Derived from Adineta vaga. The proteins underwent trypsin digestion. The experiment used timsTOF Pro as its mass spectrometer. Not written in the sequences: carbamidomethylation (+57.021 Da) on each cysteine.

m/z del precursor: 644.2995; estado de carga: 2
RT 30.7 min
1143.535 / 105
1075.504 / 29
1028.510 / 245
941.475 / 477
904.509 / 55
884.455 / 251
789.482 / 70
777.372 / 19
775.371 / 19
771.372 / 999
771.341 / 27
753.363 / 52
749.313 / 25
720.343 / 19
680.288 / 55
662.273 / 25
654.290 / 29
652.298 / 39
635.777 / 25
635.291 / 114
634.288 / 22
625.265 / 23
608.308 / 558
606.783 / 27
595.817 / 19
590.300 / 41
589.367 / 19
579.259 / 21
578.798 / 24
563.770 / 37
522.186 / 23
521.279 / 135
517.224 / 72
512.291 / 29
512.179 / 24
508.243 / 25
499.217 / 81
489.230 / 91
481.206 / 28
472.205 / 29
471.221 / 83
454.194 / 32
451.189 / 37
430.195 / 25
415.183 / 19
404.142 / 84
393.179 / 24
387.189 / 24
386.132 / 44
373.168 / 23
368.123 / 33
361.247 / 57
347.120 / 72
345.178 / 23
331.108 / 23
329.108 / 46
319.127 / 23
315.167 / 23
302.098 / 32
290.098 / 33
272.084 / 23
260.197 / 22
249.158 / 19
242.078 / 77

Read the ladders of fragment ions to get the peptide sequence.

Precursor (2+) at m/z 644.2995: neutral mass 1286.584 Da.

y ladder, starting at 19.018 for water plus a proton, read from the C-terminus:
y2 260.197: +241.179 = a gap that may be K + L/I (this step gives no order)
y3 361.247: +101.050 = T
y4 521.279: +160.032 = C(+57.02)
y5 608.308: +87.029 = S
y6 771.372: +163.064 = Y
y7 884.455: +113.083 = L/I
y8 941.475: +57.020 = G
y9 1028.510: +87.035 = S
y10 1143.535: +115.025 = D
End of the y ladder to MH+: 144.06 = a gap that may be G + S (this step gives no order)

The b ions, taken from the N-terminus, build up from a proton (1.007):
b? 347.120: +346.113 = a gap that may be C(+57.02) + W (this step gives no order)
b? 404.142: +57.022 = G
b? 517.224: +113.082 = L/I
b? 680.288: +163.064 = Y

Combined: <144.06>DSGLYSCT<241.179>. These steps give only the mass of each gap. Read L as L or I.

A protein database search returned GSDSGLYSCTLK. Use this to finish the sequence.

144.06: GS, 144.053 by calculation
241.179: LK, 241.179 by calculation
Total: 1286.581 Da calculated, 1286.584 Da from the precursor.

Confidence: near certain, 99%
Ions assigned: 242.08 is b3-H2O | 260.20 is y2 | 290.10 is internal SDS | 319.13 is a4 | 329.11 is b4-H2O | 347.12 is b4 | 361.25 is y3 | 386.13 is b5-H2O | 404.14 is b5 | 489.23 is a6 | 499.22 is b6-H2O | 512.18 is internal YSCT | 517.22 is b6 | 521.28 is y4 | 590.30 is y5-H2O | 606.78 is y11-H2O++ | 608.31 is y5 | 635.29 is precursor-H2O++ | 652.30 is a7 | 662.27 is b7-H2O | 680.29 is b7 | 749.31 is b8-H2O | 753.36 is y6-H2O | 771.37 is y6 | 884.46 is y7 | 941.48 is y8 | 1028.51 is y9 | 1143.54 is y10